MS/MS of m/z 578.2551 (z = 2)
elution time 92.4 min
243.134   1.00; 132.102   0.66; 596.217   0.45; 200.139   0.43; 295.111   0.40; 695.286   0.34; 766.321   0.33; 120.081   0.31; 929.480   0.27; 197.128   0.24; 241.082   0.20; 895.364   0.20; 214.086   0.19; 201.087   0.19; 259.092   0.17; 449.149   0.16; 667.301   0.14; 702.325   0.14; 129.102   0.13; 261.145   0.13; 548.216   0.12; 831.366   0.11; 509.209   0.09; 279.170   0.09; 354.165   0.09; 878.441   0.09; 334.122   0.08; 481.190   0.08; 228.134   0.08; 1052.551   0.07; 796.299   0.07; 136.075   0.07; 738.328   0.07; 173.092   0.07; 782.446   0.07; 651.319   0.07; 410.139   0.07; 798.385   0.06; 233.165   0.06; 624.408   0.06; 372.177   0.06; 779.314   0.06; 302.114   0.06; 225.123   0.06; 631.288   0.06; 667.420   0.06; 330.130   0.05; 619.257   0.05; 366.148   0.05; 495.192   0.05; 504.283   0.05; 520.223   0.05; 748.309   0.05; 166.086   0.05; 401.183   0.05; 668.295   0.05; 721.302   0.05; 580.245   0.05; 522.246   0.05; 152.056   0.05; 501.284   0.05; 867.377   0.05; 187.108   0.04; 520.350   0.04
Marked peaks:
ion	m/z
y1	132.102
y2	261.145
b2	295.111
b3	481.190
b4	596.217
b5	695.286
b6	766.321
b7	895.364
y2-H2O	243.134
y3-H2O	372.177
b5-CH4SO	631.288
b6-CH4SO	702.325
b6-H2O	748.309
b7-CH4SO	831.366
a6	738.328
internal AE-CO	173.092
internal AE	201.087
internal EE-H2O	241.082
internal EE	259.092
internal WD	302.114
internal AEE	330.130
internal M[+15.9949]W	334.122
internal WDV	401.183
internal M[+15.9949]WD	449.149
internal M[+15.9949]WDV	548.216
imm(F)	120.081
Sequence: FM[+15.9949]WDVAEEL
P(correct): 99%
Alternatives: n/a
Mods: oxidation on M2 | Elemental formula: C53H74N10O17S | Calculated mass: 1154.4954 Da | Mass error: +0.2 ppm | Share of listed intensity explained: 62% | From protein: Lysosomal Pro-X carboxypeptidase (PRCP, P42785) | Residues: 105-113 | Measured neutral mass: 1154.496 Da | Stretches of unproven order: F1-M2
Likely co-fragmented peptide: NIM[+15.9949]DFKLFL (2+, m/z 578.81): b2 228.134, y2 279.170, y4 520.350, y5 667.420, y6 782.446, b7 878.441, y7 929.480

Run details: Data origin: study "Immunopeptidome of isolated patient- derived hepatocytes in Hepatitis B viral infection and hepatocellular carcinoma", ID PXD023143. The origin of the sample is Homo sapiens. The sample: extract: HLA-I bound peptides (immunoprecipitation). No protease digestion was performed before the peptides were measured. Mass spectrometer: Orbitrap Fusion Lumos. Fragmentation method: HCD.